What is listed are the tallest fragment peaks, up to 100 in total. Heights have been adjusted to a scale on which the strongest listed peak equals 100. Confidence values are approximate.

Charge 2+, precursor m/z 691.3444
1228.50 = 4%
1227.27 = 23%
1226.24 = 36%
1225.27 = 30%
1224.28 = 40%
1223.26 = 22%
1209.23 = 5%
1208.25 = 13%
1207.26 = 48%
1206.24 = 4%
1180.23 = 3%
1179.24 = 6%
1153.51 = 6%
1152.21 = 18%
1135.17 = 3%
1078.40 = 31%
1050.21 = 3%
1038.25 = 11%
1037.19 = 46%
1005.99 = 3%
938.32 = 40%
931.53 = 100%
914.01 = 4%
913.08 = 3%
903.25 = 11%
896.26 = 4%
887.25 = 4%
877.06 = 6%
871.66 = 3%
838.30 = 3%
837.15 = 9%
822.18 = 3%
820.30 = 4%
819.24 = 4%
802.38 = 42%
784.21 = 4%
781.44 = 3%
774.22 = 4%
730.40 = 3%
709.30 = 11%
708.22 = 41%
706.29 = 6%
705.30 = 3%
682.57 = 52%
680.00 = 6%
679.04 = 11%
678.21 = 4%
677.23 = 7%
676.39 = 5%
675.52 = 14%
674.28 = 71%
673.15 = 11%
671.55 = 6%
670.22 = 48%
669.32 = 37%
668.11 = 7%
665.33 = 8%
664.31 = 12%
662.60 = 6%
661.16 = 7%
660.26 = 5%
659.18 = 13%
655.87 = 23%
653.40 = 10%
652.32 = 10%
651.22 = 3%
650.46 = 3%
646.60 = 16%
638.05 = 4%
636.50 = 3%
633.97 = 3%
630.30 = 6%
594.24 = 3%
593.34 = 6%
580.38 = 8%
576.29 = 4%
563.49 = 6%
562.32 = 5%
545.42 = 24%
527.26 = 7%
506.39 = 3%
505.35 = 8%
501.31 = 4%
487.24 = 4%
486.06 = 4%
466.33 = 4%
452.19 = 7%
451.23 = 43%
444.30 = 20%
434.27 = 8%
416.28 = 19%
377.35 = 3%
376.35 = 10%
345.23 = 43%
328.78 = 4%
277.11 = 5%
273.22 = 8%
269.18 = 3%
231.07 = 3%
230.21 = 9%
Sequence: [+229.1629]-DVTEQEFER
Match confidence: 99%
Elemental formula: C56[13C]4H93N14[15N]O22; Monoisotopic mass: 1380.6724 Da; Mass error: +1.3 ppm; Cleavages seen: 7 of 8; Source protein: Collagen alpha-6(VI) chain (COL6A6, A6NMZ7); Neutral mass: 1380.674 Da
Ion assignments: 451.23 [y3], 580.38 [y4], 708.22 [y5], 837.15 [y6], 938.32 [y7], 1037.19 [y8], 345.23 [b1], 444.30 [b2], 545.42 [b3], 674.28 [b4], 802.38 [b5], 931.53 [b6], 1078.40 [b7], 434.27 [y3-17], 819.24 [y6-18], 527.26 [b3-18], 416.28 [a2], 682.57 [p-18^2], 452.19 [y3 iso1], 709.30 [y5 iso1], 838.30 [y6 iso1], 1038.25 [y8 iso1]

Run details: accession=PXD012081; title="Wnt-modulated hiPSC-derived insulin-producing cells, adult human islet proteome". This one is from Homo sapiens. Experimental condition: run type: fraction series; material: hiPSC-derived pancreatic endocrine cells and adult pancreatic islets (mixed in TMT pool); extract: basic pH reversed-phase peptide fraction. The proteins underwent trypsin digestion. These are CID spectra acquired on Orbitrap Fusion. Fragment m/z values are accurate only to about 0.5.